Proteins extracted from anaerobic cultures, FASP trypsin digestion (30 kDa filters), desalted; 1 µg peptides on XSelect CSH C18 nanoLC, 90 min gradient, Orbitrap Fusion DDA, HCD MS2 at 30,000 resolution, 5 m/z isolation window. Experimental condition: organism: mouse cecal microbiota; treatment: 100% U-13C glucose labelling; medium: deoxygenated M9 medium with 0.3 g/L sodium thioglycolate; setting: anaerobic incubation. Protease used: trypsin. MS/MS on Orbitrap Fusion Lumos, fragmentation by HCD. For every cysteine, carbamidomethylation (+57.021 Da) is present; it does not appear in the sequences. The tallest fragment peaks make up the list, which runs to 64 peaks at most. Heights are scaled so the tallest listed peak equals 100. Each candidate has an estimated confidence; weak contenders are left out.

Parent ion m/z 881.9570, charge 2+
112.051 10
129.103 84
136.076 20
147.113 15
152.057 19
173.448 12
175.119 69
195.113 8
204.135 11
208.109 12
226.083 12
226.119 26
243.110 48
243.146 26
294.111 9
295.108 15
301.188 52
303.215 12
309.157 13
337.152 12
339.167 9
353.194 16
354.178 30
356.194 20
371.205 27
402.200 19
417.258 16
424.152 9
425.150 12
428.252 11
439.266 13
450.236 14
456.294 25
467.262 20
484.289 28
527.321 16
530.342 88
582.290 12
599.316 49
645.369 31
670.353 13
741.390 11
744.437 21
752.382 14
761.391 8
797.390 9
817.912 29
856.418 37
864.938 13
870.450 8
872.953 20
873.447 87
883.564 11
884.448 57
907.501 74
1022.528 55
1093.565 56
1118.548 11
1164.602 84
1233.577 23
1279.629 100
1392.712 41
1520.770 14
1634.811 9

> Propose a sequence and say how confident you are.
#1 KNQIDAADYVDLNKR (near certain, 99%)

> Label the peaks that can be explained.
- Y immonium, 136.076
- y1, 175.119
- b2-NH3, 226.119
- internal-NQ, 243.110
- b2, 243.146
- y2, 303.215
- b3-H2O, 353.194
- b3-NH3, 354.178
- internal-NQI, 356.194
- b3, 371.205
- y3, 417.258
- a4, 456.294
- b4-NH3, 467.262
- b4, 484.289
- y4, 530.342
- b5-NH3, 582.290
- b5, 599.316
- y5, 645.369
- b6, 670.353
- b7, 741.390
- y6, 744.437
- y13-NH3++, 752.382
- y14++, 817.912
- b8, 856.418
- parent-H2O++, 872.953
- parent-NH3++, 873.447
- y7, 907.501
- y8, 1022.528
- y9, 1093.565
- b10, 1118.548
- y10, 1164.602
- b11, 1233.577
- y11, 1279.629
- y12, 1392.712
- y13, 1520.770
- y14, 1634.811

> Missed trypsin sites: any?
The count is 2, after K1 and K14.